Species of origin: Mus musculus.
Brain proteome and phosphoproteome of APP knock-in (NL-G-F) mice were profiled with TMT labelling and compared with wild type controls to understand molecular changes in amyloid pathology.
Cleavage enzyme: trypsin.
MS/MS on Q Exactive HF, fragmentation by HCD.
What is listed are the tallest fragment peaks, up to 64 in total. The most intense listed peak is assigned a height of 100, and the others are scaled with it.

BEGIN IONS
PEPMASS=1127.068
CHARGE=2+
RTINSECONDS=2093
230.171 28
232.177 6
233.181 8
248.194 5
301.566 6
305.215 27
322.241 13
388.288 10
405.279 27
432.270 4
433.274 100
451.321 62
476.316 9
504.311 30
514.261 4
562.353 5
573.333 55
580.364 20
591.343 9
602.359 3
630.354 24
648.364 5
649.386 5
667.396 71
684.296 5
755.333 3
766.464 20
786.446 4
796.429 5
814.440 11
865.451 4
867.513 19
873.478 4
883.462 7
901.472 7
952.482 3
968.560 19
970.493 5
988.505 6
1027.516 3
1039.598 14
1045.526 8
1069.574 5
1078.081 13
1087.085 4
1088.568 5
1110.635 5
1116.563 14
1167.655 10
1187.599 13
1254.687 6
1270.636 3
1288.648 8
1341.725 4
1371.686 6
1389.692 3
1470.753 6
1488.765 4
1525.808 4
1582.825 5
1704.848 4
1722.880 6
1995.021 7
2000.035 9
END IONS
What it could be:
  [+304.2071]-QASGPS[+79.9663]SSGAATTVSEK[+304.2071] [toss-up, 50%]
  [+304.2071]-QAS[+79.9663]GPSSSGAATTVSEK[+304.2071] [toss-up, 45%]
The doubt is over which residue is modified.
Assignments, assuming the first:
433.274 b1+
667.396 y3+
451.321 y1+
573.333 b3-H2O+
504.311 b2+
305.215 intact tag
405.279 a1+
630.354 b4-H2O+
580.364 y2+
766.464 y4+
968.560 y6+
867.513 y5+
1116.563 b10-H3PO4+
1039.598 y7+
1187.599 b11-H3PO4+
1078.081 p-H3PO4++
814.440 b6-H3PO4+
1167.655 y9+
476.316 a2+
591.343 b3+
1288.648 b12-H3PO4+
1045.526 b9-H3PO4+
901.472 b7-H3PO4+
1254.687 y10+
1722.880 y16-H3PO4+
988.505 b8-H3PO4+
562.353 y2-H2O+
648.364 b4+
1110.635 y8+
649.386 y3-H2O+
1488.765 b14-H3PO4+
1341.725 y11+
1704.848 b16-H3PO4+
1389.692 b13-H3PO4+